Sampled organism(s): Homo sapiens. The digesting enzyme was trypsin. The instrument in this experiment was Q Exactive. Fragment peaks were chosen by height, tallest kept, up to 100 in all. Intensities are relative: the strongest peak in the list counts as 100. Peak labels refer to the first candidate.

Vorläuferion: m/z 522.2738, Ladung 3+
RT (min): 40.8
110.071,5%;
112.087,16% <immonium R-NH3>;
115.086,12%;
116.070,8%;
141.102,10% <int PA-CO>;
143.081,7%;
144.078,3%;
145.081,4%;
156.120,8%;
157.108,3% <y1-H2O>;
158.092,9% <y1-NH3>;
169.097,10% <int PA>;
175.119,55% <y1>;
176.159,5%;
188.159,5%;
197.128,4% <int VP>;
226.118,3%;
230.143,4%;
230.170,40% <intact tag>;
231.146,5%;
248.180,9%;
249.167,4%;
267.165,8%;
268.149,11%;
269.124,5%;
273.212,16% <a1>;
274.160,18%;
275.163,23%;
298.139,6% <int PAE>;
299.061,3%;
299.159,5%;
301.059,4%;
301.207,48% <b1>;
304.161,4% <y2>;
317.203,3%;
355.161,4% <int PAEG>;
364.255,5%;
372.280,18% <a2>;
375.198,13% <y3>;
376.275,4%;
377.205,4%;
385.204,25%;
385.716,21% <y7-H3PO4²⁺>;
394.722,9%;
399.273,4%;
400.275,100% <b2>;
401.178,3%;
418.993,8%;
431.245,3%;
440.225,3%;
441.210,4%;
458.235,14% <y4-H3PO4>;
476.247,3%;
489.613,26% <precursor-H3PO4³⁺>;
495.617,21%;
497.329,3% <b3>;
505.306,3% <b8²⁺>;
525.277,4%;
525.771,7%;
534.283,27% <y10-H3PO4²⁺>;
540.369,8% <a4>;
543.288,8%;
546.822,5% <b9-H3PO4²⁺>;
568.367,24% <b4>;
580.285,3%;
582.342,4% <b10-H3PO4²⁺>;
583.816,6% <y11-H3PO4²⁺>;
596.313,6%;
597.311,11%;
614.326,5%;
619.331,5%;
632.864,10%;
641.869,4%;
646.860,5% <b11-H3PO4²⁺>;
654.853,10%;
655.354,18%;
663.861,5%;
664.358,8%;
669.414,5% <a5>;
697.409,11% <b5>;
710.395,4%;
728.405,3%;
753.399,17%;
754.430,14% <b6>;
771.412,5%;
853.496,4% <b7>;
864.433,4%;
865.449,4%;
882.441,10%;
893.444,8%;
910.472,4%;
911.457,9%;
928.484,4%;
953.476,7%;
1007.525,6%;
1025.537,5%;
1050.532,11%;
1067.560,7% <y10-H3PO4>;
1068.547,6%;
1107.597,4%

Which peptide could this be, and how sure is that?
[TMT6plex]-AVPAEGVRT[Phospho]AER
Conf.: 99%

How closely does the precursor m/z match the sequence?
m/z calculated: 522.2730. Resulting error: +1.4 ppm.

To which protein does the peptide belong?
Mannosyl-oligosaccharide glucosidase (MOGS, Q13724), residues 10 to 21.

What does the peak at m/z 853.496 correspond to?
The ion at m/z 853.496 is b7, corresponding to the first 7 residues (AVPAEGV), charge 1+.